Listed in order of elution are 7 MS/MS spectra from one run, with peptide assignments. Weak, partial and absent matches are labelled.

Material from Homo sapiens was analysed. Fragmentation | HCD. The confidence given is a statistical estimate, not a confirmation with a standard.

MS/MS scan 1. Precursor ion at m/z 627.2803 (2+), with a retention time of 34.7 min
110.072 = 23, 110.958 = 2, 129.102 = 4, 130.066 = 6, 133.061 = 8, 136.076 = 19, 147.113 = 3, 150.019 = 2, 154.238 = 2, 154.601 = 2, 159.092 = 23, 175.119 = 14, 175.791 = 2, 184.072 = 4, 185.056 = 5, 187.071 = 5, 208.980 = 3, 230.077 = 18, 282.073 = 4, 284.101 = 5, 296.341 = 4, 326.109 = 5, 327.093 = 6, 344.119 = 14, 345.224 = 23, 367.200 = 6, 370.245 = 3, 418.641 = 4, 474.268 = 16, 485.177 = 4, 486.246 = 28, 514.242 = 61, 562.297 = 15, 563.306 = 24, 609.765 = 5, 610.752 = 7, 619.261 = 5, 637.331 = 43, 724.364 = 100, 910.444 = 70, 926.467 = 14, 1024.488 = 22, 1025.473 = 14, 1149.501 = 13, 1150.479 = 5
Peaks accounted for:
- 175.119: y1
- 345.224: y3
- 474.268: y4
- 637.331: y5
- 724.364: y6
- 910.444: y7
- 1024.488: y8
- 230.077: b2
- 344.119: b3
- 326.109: b3-H2O
- 327.093: b3-NH3
- 187.071: internal-EG
- 136.076: imm. Y
- 159.092: imm. W
Peptide call: N[Deamidated]NNWSYEGLR (confidence 60%); else NN[Deamidated]NWSYEGLR (confidence 35%)
Neutral mass: 1252.546 Da

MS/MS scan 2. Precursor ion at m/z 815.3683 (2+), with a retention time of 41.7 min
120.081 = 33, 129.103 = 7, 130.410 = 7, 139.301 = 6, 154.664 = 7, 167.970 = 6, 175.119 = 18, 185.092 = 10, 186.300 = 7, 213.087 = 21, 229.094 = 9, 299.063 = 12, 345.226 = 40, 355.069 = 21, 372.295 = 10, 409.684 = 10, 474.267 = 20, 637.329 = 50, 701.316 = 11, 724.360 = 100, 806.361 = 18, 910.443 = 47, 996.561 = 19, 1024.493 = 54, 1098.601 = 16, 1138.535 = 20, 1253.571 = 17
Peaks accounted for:
- 175.119: y1
- 345.226: y3
- 474.267: y4
- 637.329: y5
- 724.360: y6
- 910.443: y7
- 1024.493: y8
- 1138.535: y9
- 1253.571: y10
- 213.087: b2-NH3
- 806.361: p-H2O++
- 229.094: internal-NN
- 120.081: imm. F
Peptide call: QTFN[Deamidated]NNWSYEGLR (confidence 65%); else Q[Deamidated]TFNNNWSYEGLR (confidence 30%)
Neutral mass: 1628.722 Da

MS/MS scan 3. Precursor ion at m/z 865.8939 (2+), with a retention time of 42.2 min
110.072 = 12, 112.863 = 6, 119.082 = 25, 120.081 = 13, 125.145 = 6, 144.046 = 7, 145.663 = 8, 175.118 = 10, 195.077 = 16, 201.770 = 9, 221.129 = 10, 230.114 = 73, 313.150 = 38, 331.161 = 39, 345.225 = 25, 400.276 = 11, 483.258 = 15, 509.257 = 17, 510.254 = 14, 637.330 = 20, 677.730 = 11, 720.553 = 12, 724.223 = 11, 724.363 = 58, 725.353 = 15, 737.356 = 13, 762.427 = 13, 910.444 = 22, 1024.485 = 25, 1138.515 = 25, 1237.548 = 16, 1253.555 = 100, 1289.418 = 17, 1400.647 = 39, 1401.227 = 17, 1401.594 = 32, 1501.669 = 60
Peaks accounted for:
- 175.118: y1
- 345.225: y3
- 637.330: y5
- 724.363: y6
- 910.444: y7
- 1024.485: y8
- 1253.555: y10
- 1501.669: y12
- 230.114: b2
- 331.161: b3
- 313.150: b3-H2O
- 120.081: imm. F
Peptide call: TQTFN[Deamidated]NNWSYEGLR (confidence 95%)
Calculated monoisotopic mass: 1729.7696 Da
Share of listed intensity explained: 56%
Bond coverage: 9 of 13
Neutral mass: 1729.773 Da

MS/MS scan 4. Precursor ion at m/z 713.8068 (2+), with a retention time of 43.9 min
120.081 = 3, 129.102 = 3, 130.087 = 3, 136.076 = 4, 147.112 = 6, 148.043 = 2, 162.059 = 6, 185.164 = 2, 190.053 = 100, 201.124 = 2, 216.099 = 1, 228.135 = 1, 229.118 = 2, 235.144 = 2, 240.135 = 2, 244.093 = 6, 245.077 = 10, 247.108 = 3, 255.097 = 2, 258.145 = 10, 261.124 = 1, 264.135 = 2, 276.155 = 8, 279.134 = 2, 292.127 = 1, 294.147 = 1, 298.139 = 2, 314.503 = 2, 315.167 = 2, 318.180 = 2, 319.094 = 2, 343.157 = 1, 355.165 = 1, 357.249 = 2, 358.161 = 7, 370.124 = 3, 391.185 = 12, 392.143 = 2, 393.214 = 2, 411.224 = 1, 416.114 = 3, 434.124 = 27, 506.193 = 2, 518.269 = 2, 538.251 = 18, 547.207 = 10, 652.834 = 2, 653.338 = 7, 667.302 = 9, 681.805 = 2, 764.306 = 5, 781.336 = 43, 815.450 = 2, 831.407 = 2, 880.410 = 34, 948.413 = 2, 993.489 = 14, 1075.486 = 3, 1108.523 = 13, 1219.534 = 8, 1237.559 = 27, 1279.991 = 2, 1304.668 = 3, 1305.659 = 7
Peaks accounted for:
- 147.112: y1
- 276.155: y2
- 391.185: y3
- 538.251: y4
- 667.302: y5
- 781.336: y6
- 880.410: y7
- 993.489: y8
- 1108.523: y9
- 1237.559: y10
- 190.053: b1
- 319.094: b2
- 434.124: b3
- 547.207: b4
- 129.102: y1-H2O
- 130.087: y1-NH3
- 258.145: y2-H2O
- 764.306: y6-NH3
- 1219.534: y10-H2O
- 255.097: b2-CH4SO
- 370.124: b3-CH4SO
- 416.114: b3-H2O
- 162.059: a1
- 681.805: p-CH4SO++
- 201.124: internal-DL-CO
- 216.099: internal-NE-CO
- 229.118: internal-DL
- 244.093: internal-NE
- 245.077: internal-ED
- 358.161: internal-EDL
- 392.143: internal-EFD
- 120.081: imm. F
Peptide call: [Acetyl]-M[Oxidation]EDLVNEFDEK (confidence 99%)
Calculated monoisotopic mass: 1425.5970 Da
Share of listed intensity explained: 85%
Bond coverage: 10 of 10
Neutral mass: 1425.599 Da

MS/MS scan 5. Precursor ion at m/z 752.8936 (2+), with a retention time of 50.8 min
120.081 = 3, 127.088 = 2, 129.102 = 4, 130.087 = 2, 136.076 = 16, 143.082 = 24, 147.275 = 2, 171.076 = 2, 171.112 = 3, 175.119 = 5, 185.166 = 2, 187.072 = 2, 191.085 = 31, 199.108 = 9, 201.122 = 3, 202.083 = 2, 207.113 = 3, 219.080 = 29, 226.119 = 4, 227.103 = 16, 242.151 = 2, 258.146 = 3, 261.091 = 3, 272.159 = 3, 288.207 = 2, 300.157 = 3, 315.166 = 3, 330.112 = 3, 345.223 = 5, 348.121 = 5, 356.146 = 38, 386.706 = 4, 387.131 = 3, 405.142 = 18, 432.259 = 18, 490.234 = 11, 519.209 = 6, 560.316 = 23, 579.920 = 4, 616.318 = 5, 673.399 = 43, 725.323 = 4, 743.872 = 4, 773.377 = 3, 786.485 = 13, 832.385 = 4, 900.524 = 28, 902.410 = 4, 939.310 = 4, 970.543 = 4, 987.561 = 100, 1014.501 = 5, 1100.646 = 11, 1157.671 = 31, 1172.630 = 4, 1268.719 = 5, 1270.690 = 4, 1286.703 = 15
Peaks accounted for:
- 175.119: y1
- 288.207: y2
- 345.223: y3
- 432.259: y4
- 560.316: y5
- 673.399: y6
- 786.485: y7
- 900.524: y8
- 987.561: y9
- 1100.646: y10
- 1157.671: y11
- 1286.703: y12
- 219.080: b2
- 348.121: b3
- 405.142: b4
- 832.385: b8
- 970.543: y9-NH3
- 1268.719: y12-H2O
- 330.112: b3-H2O
- 387.131: b4-H2O
- 191.085: a2
- 171.112: internal-GI
- 187.072: internal-EG
- 201.122: internal-IS
- 202.083: internal-SN
- 242.151: internal-LQ
- 258.146: internal-GIS
- 261.091: internal-ME
- 300.157: internal-EGI
- 315.166: internal-ISN
Peptide call: SMEGISNILQSGIR (confidence 99%)
Calculated monoisotopic mass: 1503.7715 Da
Share of listed intensity explained: 69%
Bond coverage: 12 of 13
Neutral mass: 1503.773 Da

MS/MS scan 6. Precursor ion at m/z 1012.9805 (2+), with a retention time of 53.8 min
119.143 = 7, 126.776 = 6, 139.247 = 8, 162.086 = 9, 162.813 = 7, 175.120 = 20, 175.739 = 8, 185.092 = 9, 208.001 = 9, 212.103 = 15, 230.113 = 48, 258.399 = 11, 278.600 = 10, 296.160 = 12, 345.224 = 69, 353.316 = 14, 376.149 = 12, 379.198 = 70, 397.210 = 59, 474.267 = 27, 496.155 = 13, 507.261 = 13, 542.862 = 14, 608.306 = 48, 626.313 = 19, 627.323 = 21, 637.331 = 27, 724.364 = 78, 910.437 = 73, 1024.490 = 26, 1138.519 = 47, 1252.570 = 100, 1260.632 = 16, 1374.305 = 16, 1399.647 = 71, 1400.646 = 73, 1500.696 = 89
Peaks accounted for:
- 175.120: y1
- 345.224: y3
- 474.267: y4
- 637.331: y5
- 724.364: y6
- 910.437: y7
- 1024.490: y8
- 1138.519: y9
- 1252.570: y10
- 1399.647: y11
- 1500.696: y12
- 296.160: b3
- 397.210: b4
- 626.313: b6
- 379.198: b4-H2O
- 507.261: b5-H2O
- 608.306: b6-H2O
- 212.103: internal-TQ-H2O
- 230.113: internal-TQ
- 1400.646: y11 iso1
Peptide call: [Gln->pyro-Glu]-QALTQTFNNNWSYEGLR (confidence 99%)
Calculated monoisotopic mass: 2023.9388 Da
Share of listed intensity explained: 84%
Bond coverage: 13 of 16
Neutral mass: 2023.946 Da

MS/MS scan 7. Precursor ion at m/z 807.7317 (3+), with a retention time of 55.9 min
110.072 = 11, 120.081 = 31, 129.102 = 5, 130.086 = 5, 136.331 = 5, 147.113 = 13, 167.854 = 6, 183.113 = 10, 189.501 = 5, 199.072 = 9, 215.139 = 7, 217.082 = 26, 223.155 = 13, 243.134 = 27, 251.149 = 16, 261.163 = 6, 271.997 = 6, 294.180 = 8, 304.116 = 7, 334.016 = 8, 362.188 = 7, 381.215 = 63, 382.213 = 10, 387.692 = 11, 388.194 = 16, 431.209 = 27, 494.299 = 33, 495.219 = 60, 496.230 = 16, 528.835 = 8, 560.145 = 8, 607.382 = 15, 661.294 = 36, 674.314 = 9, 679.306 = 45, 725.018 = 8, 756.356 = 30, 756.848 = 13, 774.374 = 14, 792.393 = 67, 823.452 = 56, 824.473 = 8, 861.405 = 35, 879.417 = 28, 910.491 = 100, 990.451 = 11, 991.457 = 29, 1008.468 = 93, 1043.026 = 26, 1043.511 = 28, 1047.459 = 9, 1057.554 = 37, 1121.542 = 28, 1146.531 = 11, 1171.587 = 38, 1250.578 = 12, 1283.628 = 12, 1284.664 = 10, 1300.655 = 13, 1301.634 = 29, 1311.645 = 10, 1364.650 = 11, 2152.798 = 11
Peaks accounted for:
- 147.113: y1
- 294.180: y2
- 381.215: y3
- 494.299: y4
- 607.382: y5
- 823.452: y7
- 910.491: y8
- 1057.554: y9
- 1171.587: y10
- 1300.655: y11
- 251.149: b2
- 495.219: b4
- 679.306: b6
- 792.393: b7
- 879.417: b8
- 1008.468: b9
- 1121.542: b10
- 1250.578: b11
- 1364.650: b12
- 756.356: b13++
- 129.102: y1-H2O
- 130.086: y1-NH3
- 1283.628: y11-NH3
- 362.188: b3-H2O
- 661.294: b6-H2O
- 774.374: b7-H2O
- 387.692: b7-H2O++
- 861.405: b8-H2O
- 431.209: b8-H2O++
- 990.451: b9-H2O
- 674.314: b12-NH3++
- 223.155: a2
- 199.072: internal-SE-H2O
- 215.139: internal-LE-CO
- 217.082: internal-SE
- 243.134: internal-LE
- 304.116: internal-SSE
- 110.072: imm. H
- 120.081: imm. F
Peptide call: HLEDPSLSELENFSSEIISFK (confidence 99%)
Calculated monoisotopic mass: 2420.1747 Da
Share of listed intensity explained: 78%
Bond coverage: 16 of 20
Neutral mass: 2420.173 Da